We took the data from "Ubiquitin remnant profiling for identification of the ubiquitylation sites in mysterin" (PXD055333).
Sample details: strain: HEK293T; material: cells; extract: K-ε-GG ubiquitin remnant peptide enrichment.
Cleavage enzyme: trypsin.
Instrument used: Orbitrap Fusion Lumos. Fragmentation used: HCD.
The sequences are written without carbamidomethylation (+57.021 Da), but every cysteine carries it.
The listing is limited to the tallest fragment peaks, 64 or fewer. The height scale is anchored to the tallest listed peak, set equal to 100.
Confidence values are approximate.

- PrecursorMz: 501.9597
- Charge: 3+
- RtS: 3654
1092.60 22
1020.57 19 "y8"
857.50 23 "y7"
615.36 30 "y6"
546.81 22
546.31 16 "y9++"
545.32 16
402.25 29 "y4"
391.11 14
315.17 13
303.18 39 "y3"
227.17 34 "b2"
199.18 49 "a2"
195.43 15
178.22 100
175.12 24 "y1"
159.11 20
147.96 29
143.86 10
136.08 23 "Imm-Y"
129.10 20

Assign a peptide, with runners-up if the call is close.
LLSVAYK[GG]NVVGAR [99%]

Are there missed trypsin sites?
The peptide contains none.